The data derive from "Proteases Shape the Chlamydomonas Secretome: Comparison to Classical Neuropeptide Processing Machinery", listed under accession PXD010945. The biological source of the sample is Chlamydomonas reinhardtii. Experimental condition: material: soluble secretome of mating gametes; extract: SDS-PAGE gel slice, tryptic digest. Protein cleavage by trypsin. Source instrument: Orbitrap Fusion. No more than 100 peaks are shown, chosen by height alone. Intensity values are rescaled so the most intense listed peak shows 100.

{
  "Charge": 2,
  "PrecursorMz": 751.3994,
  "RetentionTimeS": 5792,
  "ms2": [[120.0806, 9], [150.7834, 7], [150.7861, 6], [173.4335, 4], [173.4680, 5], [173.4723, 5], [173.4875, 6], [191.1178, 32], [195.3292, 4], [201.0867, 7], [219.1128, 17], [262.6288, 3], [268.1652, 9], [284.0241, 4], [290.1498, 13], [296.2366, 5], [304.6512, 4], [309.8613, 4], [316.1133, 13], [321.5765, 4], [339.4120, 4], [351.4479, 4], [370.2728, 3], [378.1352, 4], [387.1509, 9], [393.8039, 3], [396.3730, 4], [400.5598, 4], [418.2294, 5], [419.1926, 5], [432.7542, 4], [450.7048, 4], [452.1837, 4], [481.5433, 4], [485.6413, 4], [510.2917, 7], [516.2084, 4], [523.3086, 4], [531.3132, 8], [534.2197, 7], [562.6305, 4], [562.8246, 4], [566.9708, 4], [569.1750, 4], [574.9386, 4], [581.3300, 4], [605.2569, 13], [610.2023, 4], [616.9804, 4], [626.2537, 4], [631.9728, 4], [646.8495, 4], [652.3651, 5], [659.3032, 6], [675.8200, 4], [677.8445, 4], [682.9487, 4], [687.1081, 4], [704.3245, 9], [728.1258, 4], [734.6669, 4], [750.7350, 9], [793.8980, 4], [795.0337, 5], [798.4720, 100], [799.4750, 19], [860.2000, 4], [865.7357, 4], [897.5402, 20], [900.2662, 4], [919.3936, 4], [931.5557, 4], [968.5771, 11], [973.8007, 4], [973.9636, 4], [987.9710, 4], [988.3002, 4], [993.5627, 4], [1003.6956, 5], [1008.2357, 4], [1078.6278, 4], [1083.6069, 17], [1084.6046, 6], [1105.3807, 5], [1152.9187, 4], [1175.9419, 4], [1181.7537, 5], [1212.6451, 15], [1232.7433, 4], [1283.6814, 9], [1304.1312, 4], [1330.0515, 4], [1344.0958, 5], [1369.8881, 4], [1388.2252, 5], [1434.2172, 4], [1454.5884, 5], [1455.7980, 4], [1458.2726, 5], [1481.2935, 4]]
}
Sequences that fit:
- AFAEDAVPAVLEAAK - firm, 99%
Modifications: none | Calculated monoisotopic mass: 1500.7824 Da | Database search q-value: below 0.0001 | Protein match: Leucine--tRNA ligase (CHLRE_06g293582v5, A0A2K3DQF5)
Fragment annotation: 418.2294: y4, 531.3132: y5, 798.4720: y8, 897.5402: y9, 968.5771: y10, 1083.6069: y11, 1212.6451: y12, 1283.6814: y13, 219.1128: b2, 290.1498: b3, 419.1926: b4, 534.2197: b5, 605.2569: b6, 704.3245: b7, 516.2084: b5-H2O, 191.1178: a2, 201.0867: internal-AE, 268.1652: internal-AVP, 316.1133: internal-AED, 387.1509: internal-AEDA, 510.2917: internal-PAVLE, 581.3300: internal-PAVLEA, 120.0806: imm(F), 799.4750: y8 iso1, 1084.6046: y11 iso1